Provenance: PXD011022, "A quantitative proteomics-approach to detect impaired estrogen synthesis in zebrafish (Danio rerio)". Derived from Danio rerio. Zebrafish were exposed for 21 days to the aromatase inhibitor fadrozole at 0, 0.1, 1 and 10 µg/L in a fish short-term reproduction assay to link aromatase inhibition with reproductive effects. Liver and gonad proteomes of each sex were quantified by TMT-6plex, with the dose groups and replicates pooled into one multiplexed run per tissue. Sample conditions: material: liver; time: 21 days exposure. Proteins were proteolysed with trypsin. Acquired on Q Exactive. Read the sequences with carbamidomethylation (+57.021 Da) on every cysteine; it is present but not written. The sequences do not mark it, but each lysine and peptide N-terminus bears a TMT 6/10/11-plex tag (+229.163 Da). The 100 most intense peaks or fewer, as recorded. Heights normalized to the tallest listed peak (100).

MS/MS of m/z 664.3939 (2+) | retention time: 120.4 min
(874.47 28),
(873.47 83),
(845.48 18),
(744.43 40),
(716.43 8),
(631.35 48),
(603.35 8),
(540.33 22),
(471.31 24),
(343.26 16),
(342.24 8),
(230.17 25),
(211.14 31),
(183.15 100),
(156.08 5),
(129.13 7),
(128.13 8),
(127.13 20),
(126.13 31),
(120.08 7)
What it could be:
1) LQCLEIPIL 0.99
Modified residues: only the fixed ones; Chemical formula: C58[13C]4H107N12[15N]O16S; Precursor error: -3.9 ppm; Matched intensity: 94%; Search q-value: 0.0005; Precursor neutral mass: 1326.773 Da; Residues the ladder does not order: P7-L9
Ion assignments: [(126.13, "reporter"), (127.13, "reporter"), (128.13, "reporter"), (129.13, "reporter"), (183.15, "int(IP-CO)"), (211.14, "int(IP)"), (230.17, "intact tag"), (342.24, "y3+"), (343.26, "b1+"), (471.31, "b2+"), (603.35, "a3+"), (631.35, "b3+"), (716.43, "a4+"), (744.43, "b4+"), (845.48, "a5+"), (873.47, "b5+"), (874.47, "b5+ iso1")]